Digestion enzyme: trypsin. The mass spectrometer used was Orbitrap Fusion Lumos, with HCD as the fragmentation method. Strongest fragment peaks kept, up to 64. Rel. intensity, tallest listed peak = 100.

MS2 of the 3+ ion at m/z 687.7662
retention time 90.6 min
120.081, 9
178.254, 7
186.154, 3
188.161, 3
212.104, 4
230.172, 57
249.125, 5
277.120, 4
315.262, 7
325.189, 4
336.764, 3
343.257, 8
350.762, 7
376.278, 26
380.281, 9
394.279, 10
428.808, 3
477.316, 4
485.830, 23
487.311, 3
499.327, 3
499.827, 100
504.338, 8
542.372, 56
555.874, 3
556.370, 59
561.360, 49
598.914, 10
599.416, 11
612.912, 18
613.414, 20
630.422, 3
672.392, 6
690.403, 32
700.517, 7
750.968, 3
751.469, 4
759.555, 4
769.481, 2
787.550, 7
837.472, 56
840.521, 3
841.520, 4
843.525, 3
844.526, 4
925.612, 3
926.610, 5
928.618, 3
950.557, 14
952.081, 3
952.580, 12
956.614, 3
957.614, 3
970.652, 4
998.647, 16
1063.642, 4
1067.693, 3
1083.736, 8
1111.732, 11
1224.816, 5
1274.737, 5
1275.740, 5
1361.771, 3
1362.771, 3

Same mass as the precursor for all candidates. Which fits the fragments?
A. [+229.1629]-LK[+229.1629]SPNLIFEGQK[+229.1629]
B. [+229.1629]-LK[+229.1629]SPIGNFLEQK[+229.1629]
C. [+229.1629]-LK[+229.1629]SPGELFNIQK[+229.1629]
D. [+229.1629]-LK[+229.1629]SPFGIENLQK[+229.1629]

[+229.1629]-LK[+229.1629]SPNLIFEGQK[+229.1629] (A). b and y ion matches: 21 for A, 9 for B, 9 for C and 9 for D.

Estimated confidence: 0.99
Interpreted peaks: imm. F 120.081, internal PN 212.104, cleaved tag 230.172, internal FE-CO 249.125, internal FE 277.120, a1 315.262, internal PNL 325.189, b1 343.257, b2++ 350.762, y1 376.278, b3++ 394.279, y2-NH3 487.311, b5++ 499.827, y2 504.338, b6++ 556.370, y3 561.360, b7++ 612.912, b7++ M+1 613.414, y4-H2O 672.392, y4 690.403, b2 700.517, b9++ 750.968, b9++ M+1 751.469, a3 759.555, b3 787.550, y5 837.472, y6 950.557, a5 970.652, b5 998.647, y7 1063.642, a6 1083.736, b6 1111.732, b7 1224.816, y9 1274.737, y9 M+1 1275.740, y10 1361.771, y10 M+1 1362.771